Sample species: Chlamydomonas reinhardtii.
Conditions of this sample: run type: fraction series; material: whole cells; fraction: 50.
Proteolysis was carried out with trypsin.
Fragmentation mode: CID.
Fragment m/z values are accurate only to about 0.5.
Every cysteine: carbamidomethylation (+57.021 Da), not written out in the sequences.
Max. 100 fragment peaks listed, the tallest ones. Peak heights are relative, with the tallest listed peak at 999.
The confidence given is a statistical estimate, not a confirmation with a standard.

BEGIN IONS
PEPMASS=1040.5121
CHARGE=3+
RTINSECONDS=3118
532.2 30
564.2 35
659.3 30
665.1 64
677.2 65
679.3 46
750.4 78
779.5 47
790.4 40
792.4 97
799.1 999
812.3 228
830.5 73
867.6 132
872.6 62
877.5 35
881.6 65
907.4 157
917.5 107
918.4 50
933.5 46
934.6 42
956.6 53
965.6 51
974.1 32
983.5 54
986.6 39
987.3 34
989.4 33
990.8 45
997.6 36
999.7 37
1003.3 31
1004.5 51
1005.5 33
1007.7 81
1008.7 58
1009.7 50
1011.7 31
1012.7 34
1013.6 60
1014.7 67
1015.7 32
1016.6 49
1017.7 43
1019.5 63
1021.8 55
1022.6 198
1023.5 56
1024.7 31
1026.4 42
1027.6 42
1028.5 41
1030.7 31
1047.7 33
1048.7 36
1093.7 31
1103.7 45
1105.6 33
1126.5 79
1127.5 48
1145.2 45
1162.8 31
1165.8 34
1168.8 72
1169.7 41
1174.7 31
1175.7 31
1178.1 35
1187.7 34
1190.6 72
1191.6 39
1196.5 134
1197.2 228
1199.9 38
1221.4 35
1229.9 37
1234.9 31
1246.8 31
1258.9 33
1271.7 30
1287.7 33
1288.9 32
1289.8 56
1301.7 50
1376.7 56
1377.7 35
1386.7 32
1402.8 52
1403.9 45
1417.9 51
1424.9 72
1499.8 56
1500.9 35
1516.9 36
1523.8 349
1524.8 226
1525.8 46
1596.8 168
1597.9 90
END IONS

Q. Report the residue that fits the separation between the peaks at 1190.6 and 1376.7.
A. Observed difference: 186.1. Matching residue: tryptophan (W). Residue mass: 186.1.

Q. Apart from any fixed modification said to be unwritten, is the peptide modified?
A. Yes, as follows: oxidation on M14.

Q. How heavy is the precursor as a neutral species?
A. Result 3118.514 Da; calc: (m/z − 1.00728) × 3.

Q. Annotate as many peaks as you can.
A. 830.5 [y(7)]; 917.5 [y(8) +S]; 1402.8 [y(13)]; 1499.8 [y(14) +P]; 750.4 [y(14)(2+)]; 1596.8 [y(15) +P]; 799.1 [y(15)(2+)]; 1196.5 [y(22)(2+)]; 1007.7 [y(28)(3+)]; 933.5 [b(9)]; 1190.6 [b(12) +TGV]; 1376.7 [b(13) +W]; 1523.8 [b(14) +M(+15.99)]; 918.4 [y(8) iso1]; 1191.6 [b(12) iso1]; 1377.7 [b(13) iso1]; 1403.9 [y(13) iso1]; 1500.9 [y(14) iso1]; 1524.8 [b(14) iso1]; 1597.9 [y(15) iso1]

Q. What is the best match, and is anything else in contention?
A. VKDISDAGFTGVWM(+15.99)PPPSDSVSPQGYLPR (very high, 99%)

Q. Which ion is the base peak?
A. What appears at m/z 799.1 is y(15)(2+), namely the last 15 residues (PPPSDSVSPQGYLPR), charge 2+.

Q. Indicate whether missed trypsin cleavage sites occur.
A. Cleavage did not occur after K2; the total is 1.

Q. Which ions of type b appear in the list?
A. b9, b12, b13 and b14.

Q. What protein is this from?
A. Alpha-amylase (CHLRE_08g362450v5, A0A2K3DGK5), residues 330 to 358.